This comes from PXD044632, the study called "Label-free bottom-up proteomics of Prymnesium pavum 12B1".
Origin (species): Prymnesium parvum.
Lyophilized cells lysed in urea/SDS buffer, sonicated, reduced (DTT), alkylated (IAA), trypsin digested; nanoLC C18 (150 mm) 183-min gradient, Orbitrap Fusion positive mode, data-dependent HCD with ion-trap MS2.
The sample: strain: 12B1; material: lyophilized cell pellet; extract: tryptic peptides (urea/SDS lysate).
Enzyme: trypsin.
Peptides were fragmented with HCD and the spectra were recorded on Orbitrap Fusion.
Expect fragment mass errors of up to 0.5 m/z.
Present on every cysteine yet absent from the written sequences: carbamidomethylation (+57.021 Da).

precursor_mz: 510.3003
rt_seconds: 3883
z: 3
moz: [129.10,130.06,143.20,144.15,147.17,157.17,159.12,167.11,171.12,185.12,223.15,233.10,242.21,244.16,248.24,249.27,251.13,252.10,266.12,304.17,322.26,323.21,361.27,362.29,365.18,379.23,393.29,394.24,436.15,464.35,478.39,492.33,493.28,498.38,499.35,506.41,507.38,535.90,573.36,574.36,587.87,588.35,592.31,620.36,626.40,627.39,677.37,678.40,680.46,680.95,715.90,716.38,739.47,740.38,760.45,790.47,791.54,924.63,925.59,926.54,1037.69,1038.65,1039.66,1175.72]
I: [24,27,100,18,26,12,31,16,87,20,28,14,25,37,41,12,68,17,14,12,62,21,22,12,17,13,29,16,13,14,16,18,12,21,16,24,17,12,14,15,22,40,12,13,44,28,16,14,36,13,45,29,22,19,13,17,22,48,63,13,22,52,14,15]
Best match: VAALHLGQLGAHLTK [99%]
Chemical formula: C69H117N21O18; Theoretical neutral mass: 1527.8885 Da; Mass error: -6.2 ppm; Matched intensity: 36%; Bond coverage: 12 of 14; Stretches of unproven order: G7-Q8, G10-A11
Explained peaks: {"y1": 147.17, "y2": 248.24, "y3": 361.27, "y4": 498.38, "y6": 626.40, "y7": 739.47, "y9": 924.63, "y10": 1037.69, "y11++": 587.87, "y14++": 715.90, "b2": 171.12, "b3": 242.21, "b5": 492.33, "b8": 790.47, "y1-H2O": 129.10, "a2": 143.20, "a5": 464.35}